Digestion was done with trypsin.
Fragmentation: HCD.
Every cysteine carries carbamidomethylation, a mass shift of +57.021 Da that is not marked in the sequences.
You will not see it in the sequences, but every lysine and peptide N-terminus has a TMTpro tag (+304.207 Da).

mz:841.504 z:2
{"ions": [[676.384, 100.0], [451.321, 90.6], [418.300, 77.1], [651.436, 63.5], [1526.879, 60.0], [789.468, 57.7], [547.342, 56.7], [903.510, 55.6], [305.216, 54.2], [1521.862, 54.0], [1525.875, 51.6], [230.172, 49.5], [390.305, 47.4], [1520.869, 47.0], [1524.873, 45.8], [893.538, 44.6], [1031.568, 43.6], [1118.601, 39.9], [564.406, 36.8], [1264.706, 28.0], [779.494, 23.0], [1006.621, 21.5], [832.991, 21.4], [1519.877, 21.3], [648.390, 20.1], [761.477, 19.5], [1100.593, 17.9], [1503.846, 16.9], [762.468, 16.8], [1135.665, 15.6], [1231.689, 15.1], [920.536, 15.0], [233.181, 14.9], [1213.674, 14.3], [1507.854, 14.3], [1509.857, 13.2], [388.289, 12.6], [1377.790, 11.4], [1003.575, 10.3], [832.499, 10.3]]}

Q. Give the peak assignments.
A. 305.216 cleaved tag, 390.305 a1, 418.300 b1, 451.321 y1, 547.342 b2, 564.406 y2, 648.390 a3, 651.436 y3, 676.384 b3, 761.477 y4-H2O, 762.468 y4-NH3, 779.494 y4, 789.468 b4, 832.499 p-H2O++, 832.991 p-NH3++, 893.538 y5, 903.510 b5, 1003.575 a6, 1006.621 y6, 1031.568 b6, 1100.593 b7-H2O, 1118.601 b7, 1135.665 y7, 1213.674 b8-H2O, 1231.689 b8, 1264.706 y8

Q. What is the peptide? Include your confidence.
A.
* IEELNQSLK: 99%

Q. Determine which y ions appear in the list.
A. y1, y2, y3, y4, y5, y6, y7 and y8.

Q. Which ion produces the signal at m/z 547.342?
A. The ion b2 gives the peak at m/z 547.342; it corresponds to the first 2 residues (IE), charge 1+.